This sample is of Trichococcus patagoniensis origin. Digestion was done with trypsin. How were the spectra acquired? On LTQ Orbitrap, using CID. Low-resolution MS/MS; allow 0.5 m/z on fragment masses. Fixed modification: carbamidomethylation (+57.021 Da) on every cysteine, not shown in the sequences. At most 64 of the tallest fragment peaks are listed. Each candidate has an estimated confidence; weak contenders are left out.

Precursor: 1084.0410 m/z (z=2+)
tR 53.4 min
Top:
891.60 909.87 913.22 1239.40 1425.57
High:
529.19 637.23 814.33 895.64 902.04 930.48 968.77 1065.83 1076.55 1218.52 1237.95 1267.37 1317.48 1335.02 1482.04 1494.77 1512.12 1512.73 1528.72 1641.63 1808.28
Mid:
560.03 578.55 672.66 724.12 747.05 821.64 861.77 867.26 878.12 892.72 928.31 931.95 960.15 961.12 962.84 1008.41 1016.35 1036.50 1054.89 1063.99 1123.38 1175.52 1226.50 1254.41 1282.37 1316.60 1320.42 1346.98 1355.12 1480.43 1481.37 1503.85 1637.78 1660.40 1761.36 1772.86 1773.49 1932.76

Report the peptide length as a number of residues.
Residues: 19.

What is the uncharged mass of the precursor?
By the relation M = (m/z − 1.00728) × 2, M is 2166.067 Da.

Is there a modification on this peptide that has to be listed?
Negative.

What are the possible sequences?
ETYNFSDAYYVDAVGLLVK (firm)

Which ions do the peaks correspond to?
529.19: y5; 814.33: y8; 913.22: y9; 1076.55: y10; 1239.40: y11; 1425.57: y13; 1512.73: y14; 968.77: y17(2+); 928.31: b8; 1254.41: b10; 637.23: b5-H2O; 724.12: b6-H2O

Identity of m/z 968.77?
For m/z 968.77, the assignment is y17(2+): the last 17 residues (YNFSDAYYVDAVGLLVK), charge 2+.